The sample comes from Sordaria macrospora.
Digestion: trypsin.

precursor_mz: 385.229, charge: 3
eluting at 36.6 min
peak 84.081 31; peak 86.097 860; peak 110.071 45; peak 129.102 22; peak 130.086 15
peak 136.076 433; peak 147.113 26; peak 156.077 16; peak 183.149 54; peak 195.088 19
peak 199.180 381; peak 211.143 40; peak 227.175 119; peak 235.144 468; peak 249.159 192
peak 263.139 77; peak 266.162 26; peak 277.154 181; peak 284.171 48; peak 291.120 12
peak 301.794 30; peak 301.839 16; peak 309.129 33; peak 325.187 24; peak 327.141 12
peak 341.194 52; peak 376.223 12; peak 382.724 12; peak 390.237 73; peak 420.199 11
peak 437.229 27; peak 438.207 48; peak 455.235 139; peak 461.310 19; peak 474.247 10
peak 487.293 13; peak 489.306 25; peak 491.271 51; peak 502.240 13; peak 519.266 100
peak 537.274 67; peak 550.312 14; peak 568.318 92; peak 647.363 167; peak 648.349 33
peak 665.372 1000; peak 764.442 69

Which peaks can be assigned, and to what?
y1 +K 147.113; y2 +H 284.171; y3 +G 341.194; y4 +N 455.235; y5 +L 568.318; y6 +P 665.372; y7 +V 764.442; y7^2+ 382.724; b2 +LL 227.175; b3 +Y 390.237; b4 +V 489.306; y1-H2O 129.102; y1-NH3 130.086; y2-H2O 266.162; y4-NH3 438.207; y6-NH3 648.349; a2 199.180; a4 461.310; int(PL-CO) 183.149; int(GH) 195.088; int(PL) 211.143; int(YV-CO) 235.144; int(LY-CO) 249.159; int(YV) 263.139; int(LY) 277.154; int(NGH) 309.129; int(PLN) 325.187; int(LYV) 376.223; int(PLNGH) 519.266; imm(K-NH3) 84.081; imm(L/I) 86.097; imm(H) 110.071; imm(Y) 136.076

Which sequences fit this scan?
LLYVPLNGHK (confidence 99%)

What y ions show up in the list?
y1, y2, y3, y4, y5, y6 and y7.

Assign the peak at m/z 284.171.
m/z 284.171 = y2; the last 2 residues (HK), charge 1+.